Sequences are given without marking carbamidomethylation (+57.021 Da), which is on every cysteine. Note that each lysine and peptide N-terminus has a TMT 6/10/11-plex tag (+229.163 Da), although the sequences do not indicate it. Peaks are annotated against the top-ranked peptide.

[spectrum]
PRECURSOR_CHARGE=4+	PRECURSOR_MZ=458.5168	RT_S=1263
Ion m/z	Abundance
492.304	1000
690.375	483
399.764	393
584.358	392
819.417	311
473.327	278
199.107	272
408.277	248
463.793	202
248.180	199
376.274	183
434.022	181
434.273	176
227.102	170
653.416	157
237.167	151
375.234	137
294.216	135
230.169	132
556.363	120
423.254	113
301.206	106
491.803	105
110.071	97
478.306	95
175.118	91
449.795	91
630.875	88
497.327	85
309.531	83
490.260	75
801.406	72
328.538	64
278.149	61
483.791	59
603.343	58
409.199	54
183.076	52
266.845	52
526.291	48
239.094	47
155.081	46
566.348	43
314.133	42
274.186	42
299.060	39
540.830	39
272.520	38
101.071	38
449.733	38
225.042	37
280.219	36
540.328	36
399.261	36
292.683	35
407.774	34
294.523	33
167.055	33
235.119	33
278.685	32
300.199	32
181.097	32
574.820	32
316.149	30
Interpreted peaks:
y1 +K	376.274
y2 +P	473.327
y2^2	237.167
b1^2 +K	294.216
b3^2 +PN	399.764
b4^2 +Q	463.793
b5^2 +G	492.304
b6^2 +P	540.830
y3-H3PO4	556.363
y3-H3PO4^2	278.685
y4-H3PO4	653.416
b5-NH3^2	483.791
b8-H3PO4^2	630.875
precursor-H3PO4^4	434.022
Imm-Q	101.071
tag ion	230.169
precursor-H3PO4^4 iso1	434.273
Best match: KPNQGPPT(+79.97)PK
Assignment confidence: firm
PTMs: phosphorylation on T8
Calculated monoisotopic mass: 1830.0373 Da
Intensity explained: 43%
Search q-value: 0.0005
Species: Danio rerio
Neutral mass: 1830.038 Da
Stretches of unproven order: P2-N3, P7-T8

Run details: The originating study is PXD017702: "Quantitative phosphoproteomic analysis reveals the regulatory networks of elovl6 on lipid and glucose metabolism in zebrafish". The sample is from Danio rerio. Sample conditions: material: liver; extract: IMAC phosphopeptide enrichment; tmt mix: wild type and elovl6 knockout livers. Protein digestion was performed with trypsin. For these measurements the instrument was Q Exactive Plus and fragmentation was done by HCD.